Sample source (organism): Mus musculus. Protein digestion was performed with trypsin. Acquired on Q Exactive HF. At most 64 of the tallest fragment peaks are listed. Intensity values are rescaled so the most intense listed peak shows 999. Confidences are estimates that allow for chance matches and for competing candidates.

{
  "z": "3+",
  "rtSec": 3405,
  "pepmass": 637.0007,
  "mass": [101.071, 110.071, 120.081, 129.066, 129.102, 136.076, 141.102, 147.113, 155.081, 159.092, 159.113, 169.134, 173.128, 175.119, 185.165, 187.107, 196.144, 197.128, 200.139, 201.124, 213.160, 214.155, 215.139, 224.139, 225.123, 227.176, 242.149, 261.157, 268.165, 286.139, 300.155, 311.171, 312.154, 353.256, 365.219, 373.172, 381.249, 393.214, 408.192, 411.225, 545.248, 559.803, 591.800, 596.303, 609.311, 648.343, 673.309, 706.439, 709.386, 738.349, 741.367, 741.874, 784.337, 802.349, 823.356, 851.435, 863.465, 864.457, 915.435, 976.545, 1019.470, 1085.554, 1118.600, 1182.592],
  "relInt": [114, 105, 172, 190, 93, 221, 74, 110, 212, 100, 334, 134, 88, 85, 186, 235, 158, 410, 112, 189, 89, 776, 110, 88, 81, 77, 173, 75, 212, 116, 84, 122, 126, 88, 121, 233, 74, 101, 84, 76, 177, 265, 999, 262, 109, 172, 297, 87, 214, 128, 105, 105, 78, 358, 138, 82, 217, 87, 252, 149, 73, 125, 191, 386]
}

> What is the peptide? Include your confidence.
  QISVADLPGLIEGAHM[+15.9949]NK: high

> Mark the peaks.
101.071 a1; 110.071 Imm-H; 129.066 internal GA; 129.102 y1-18; 147.113 y1; 155.081 internal PG; 159.113 internal SV-28; 173.128 internal IS-28; 187.107 internal SV; 201.124 internal IS; 214.155 a2; 224.139 b2-18; 225.123 b2-17; 227.176 internal LI; 242.149 b2; 261.157 y2; 268.165 internal LPG; 286.139 internal VAD; 300.155 internal ADL; 311.171 b3-18; 312.154 b3-17; 373.172 internal SVAD; 381.249 internal LPGL; 408.192 y3; 411.225 b4-17; 545.248 y4; 559.803 y11-64^2+; 591.800 y11^2+; 596.303 b6-18; 609.311 y6-64; 648.343 y12^2+; 673.309 y6; 709.386 b7-18; 738.349 y7-64; 741.367 y14^2+; 741.874 y14^2+ M+1; 784.337 y7-18; 802.349 y7; 851.435 y8-64; 863.465 b9-18; 915.435 y8; 976.545 b10-18; 1118.600 y11-64; 1182.592 y11